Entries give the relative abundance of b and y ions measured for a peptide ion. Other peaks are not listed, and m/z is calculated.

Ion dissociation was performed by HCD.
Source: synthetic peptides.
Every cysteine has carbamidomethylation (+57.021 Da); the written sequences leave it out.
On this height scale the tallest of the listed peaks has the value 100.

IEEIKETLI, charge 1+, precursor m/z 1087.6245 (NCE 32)
243.134 [35] (b(2)); 372.177 [100] (b(3)); 485.261 [20] (b(4));
603.371 [30] (y(5)); 613.356 [7] (b(5)); 716.455 [7] (y(6));
742.398 [40] (b(6)); 843.446 [35] (b(7)); 845.498 [3] (y(7));
956.530 [23] (b(8))

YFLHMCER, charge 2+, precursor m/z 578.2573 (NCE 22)
175.119 [7] (y(1)); 304.162 [3] (y(2)); 311.139 [62] (b(2));
366.649 [45] (y(5)^2); 423.191 [100] (y(6)^2); 424.223 [12] (b(3));
464.192 [18] (y(3)); 496.726 [36] (y(7)^2); 561.282 [22] (b(4));
595.233 [59] (y(4)); 692.323 [10] (b(5)); 732.292 [84] (y(5));
845.376 [61] (y(6)); 852.353 [2] (b(6)); 981.396 [8] (b(7));
992.444 [4] (y(7))

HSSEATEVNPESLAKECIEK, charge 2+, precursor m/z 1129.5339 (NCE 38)
147.113 [10] (y(1)); 225.098 [100] (b(2)); 441.173 [38] (b(4));
512.210 [31] (b(5)); 549.270 [19] (y(4)); 678.313 [37] (y(5));
742.300 [38] (b(7)); 806.408 [13] (y(6)); 841.369 [34] (b(8));
877.445 [16] (y(7)); 955.412 [53] (b(9)); 990.529 [10] (y(8));
1303.656 [39] (y(11))

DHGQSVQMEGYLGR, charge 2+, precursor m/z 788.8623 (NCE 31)
175.119 [9] (y(1)); 232.140 [8] (y(2)); 253.093 [100] (b(2));
310.115 [22] (b(3)); 345.224 [7] (y(3)); 438.173 [18] (b(4));
508.288 [3] (y(4)); 525.205 [8] (b(5)); 565.309 [23] (y(5));
624.274 [9] (b(6)); 694.352 [13] (y(6)); 731.349 [21] (y(13)^2);
752.332 [8] (b(7)); 825.392 [21] (y(7)); 883.373 [4] (b(8));
953.451 [38] (y(8)); 1012.415 [4] (b(9)); 1052.519 [21] (y(9));
1069.437 [2] (b(10)); 1139.551 [42] (y(10)); 1232.500 [3] (b(11));
1267.610 [15] (y(11)); 1324.631 [67] (y(12))

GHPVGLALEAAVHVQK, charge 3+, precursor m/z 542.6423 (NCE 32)
147.113 [7] (y(1)); 195.088 [100] (b(2)); 256.153 [3] (y(4)^2);
275.171 [8] (y(2)); 281.161 [1] (b(6)^2); 292.140 [2] (b(3));
305.687 [3] (y(5)^2); 316.679 [5] (b(7)^2); 341.206 [4] (y(6)^2);
373.221 [4] (b(8)^2); 374.240 [11] (y(3)); 376.724 [9] (y(7)^2);
391.209 [4] (b(4)); 437.743 [7] (b(9)^2); 441.246 [3] (y(8)^2);
448.230 [4] (b(5)); 473.261 [3] (b(10)^2); 497.788 [3] (y(9)^2);
508.780 [1] (b(11)^2); 511.299 [26] (y(4)); 533.306 [5] (y(10)^2);
561.314 [15] (b(6)); 589.848 [1] (y(11)^2); 610.367 [16] (y(5));
618.359 [7] (y(12)^2); 626.844 [2] (b(13)^2); 632.352 [51] (b(7));
667.893 [2] (y(13)^2); 676.378 [1] (b(14)^2); 681.404 [22] (y(6));
716.420 [27] (y(14)^2); 740.407 [1] (b(15)^2); 745.436 [17] (b(8));
752.441 [32] (y(7)); 874.478 [7] (b(9)); 881.484 [24] (y(8));
945.515 [2] (b(10)); 994.568 [10] (y(9)); 1016.552 [2] (b(11));
1065.605 [11] (y(10)); 1115.621 [1] (b(12)); 1178.689 [1] (y(11));
1235.711 [9] (y(12)); 1334.779 [1] (y(13))

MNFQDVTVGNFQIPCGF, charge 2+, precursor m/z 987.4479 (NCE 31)
246.091 [4] (b(2)); 383.138 [16] (y(3)); 393.159 [1] (b(3));
480.191 [100] (y(4)); 593.275 [7] (y(5)); 636.245 [4] (b(5));
735.313 [3] (b(6)); 836.361 [1] (b(7)); 935.429 [3] (b(8));
1106.494 [1] (b(10)); 1253.562 [1] (b(11))

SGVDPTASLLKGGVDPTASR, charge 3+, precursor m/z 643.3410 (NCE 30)
145.061 [10] (b(2)); 175.119 [3] (y(1)); 244.129 [21] (b(3));
266.148 [3] (y(5)^2); 359.156 [25] (b(4)); 434.236 [4] (y(4));
494.265 [8] (y(10)^2); 531.289 [54] (y(5)); 550.807 [3] (y(11)^2);
607.349 [4] (y(12)^2); 646.315 [6] (y(6)); 650.865 [11] (y(13)^2);
686.383 [13] (y(14)^2); 736.907 [16] (y(15)^2); 785.433 [100] (y(16)^2);
802.405 [5] (y(8)); 833.936 [6] (b(18)^2); 842.947 [59] (y(17)^2);
859.427 [31] (y(9)); 892.481 [3] (y(18)^2); 920.992 [4] (y(19)^2);
987.522 [12] (y(10)); 1100.606 [8] (y(11))

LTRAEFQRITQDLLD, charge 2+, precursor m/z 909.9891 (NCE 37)
215.139 [6] (b(2)); 247.129 [6] (y(2)); 371.240 [8] (b(3));
423.727 [1] (b(7)^2); 442.277 [2] (b(4)); 501.778 [12] (b(8)^2);
571.320 [10] (b(5)); 608.844 [2] (b(10)^2); 672.873 [5] (b(11)^2);
718.388 [5] (b(6)); 730.386 [100] (b(12)^2); 786.928 [16] (b(13)^2);
802.923 [3] (y(13)^2); 843.470 [10] (b(14)^2); 846.447 [6] (b(7));
853.447 [2] (y(14)^2); 973.531 [2] (y(8)); 1248.658 [6] (y(10));
1377.701 [2] (y(11)); 1448.738 [6] (y(12))

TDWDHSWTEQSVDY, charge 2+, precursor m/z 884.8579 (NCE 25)
182.081 [20] (y(1)); 217.082 [8] (b(2)); 297.108 [100] (y(2));
396.177 [13] (y(3)); 403.161 [3] (b(3)); 483.209 [17] (y(4));
518.188 [3] (b(4)); 579.728 [12] (b(9)^2); 611.267 [13] (y(5));
643.757 [38] (b(10)^2); 655.247 [12] (b(5)); 687.273 [63] (b(11)^2);
736.807 [11] (b(12)^2); 740.310 [4] (y(6)); 742.279 [11] (b(6));
776.821 [6] (y(12)^2); 794.321 [33] (b(13)^2); 841.357 [4] (y(7));
928.358 [27] (b(7)); 1029.406 [28] (b(8)); 1158.449 [42] (b(9));
1286.507 [43] (b(10)); 1373.539 [24] (b(11)); 1472.608 [15] (b(12));
1587.635 [5] (b(13))

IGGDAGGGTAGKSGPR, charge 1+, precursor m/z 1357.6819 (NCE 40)
175.119 [8] (y(1)); 272.172 [13] (y(2)); 329.193 [17] (y(3));
343.161 [4] (b(4)); 416.225 [12] (y(4)); 544.320 [4] (y(5));
601.342 [12] (y(6)); 672.379 [10] (y(7)); 773.426 [4] (y(8));
830.448 [5] (y(9)); 942.464 [4] (b(12)); 944.491 [6] (y(11));
1015.528 [100] (y(12)); 1029.496 [5] (b(13)); 1086.517 [6] (b(14))

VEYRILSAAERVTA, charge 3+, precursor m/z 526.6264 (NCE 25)
191.103 [4] (y(2)); 229.118 [22] (b(2)); 323.680 [5] (y(6)^2);
331.187 [7] (b(5)^2); 359.198 [4] (y(7)^2); 387.729 [3] (b(6)^2);
402.714 [5] (y(8)^2); 431.245 [6] (b(7)^2); 446.272 [5] (y(4));
575.315 [21] (y(5)); 593.849 [4] (y(11)^2); 646.352 [29] (y(6));
661.367 [11] (b(5)); 675.380 [100] (y(12)^2); 694.388 [10] (b(12)^2);
717.389 [18] (y(7)); 739.902 [54] (y(13)^2); 744.912 [27] (b(13)^2);
774.451 [9] (b(6)); 804.421 [21] (y(8)); 861.483 [6] (b(7));
932.520 [5] (b(8))

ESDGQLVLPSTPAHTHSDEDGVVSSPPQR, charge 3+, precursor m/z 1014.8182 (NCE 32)
175.119 [4] (y(1)); 389.130 [2] (b(4)); 400.230 [2] (y(3));
497.283 [16] (y(4)); 517.189 [8] (b(5)); 584.315 [3] (y(5));
630.273 [12] (b(6)); 671.347 [8] (y(6)); 729.341 [10] (b(7));
770.416 [10] (y(7)); 842.425 [5] (b(8)); 869.484 [2] (y(8));
874.403 [6] (y(16)^2); 926.505 [22] (y(9)); 939.478 [2] (b(9));
958.448 [29] (y(18)^2); 1008.972 [8] (y(19)^2); 1041.532 [4] (y(10));
1052.488 [5] (y(20)^2); 1101.015 [100] (y(21)^2); 1157.557 [42] (y(22)^2);
1170.575 [8] (y(11)); 1207.091 [17] (y(23)^2); 1263.633 [11] (y(24)^2);
1285.602 [4] (y(12)); 1372.634 [8] (y(13)); 1509.693 [9] (y(14));
1610.740 [7] (y(15))

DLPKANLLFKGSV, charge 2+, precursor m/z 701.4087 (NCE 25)
118.086 [1] (y(1)); 205.118 [1] (y(2)); 229.118 [5] (b(2));
262.140 [2] (y(3)); 326.171 [1] (b(3)); 390.235 [12] (y(4));
433.261 [1] (b(8)^2); 454.266 [1] (b(4)); 525.303 [4] (b(5));
537.303 [9] (y(5)); 538.827 [1] (y(10)^2); 570.842 [1] (b(10)^2);
587.353 [100] (y(11)^2); 599.353 [10] (b(11)^2); 639.346 [1] (b(6));
642.869 [15] (b(12)^2); 643.895 [18] (y(12)^2); 650.387 [4] (y(6));
752.430 [3] (b(7)); 763.471 [2] (y(7)); 865.514 [6] (b(8));
877.514 [6] (y(8)); 948.551 [7] (y(9)); 1012.583 [10] (b(9));
1076.646 [3] (y(10)); 1140.678 [2] (b(10)); 1173.699 [6] (y(11))

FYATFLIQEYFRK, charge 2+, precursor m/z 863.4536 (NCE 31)
311.139 [84] (b(2)); 382.176 [22] (b(3)); 483.224 [22] (b(4));
613.346 [35] (y(4)); 672.869 [41] (y(10)^2); 708.388 [26] (y(11)^2);
742.388 [46] (y(5)); 743.376 [20] (b(6)); 870.447 [100] (y(6));
983.531 [86] (y(7)); 984.519 [47] (b(8)); 1096.615 [90] (y(8));
1243.683 [73] (y(9)); 1344.731 [47] (y(10)); 1415.768 [61] (y(11))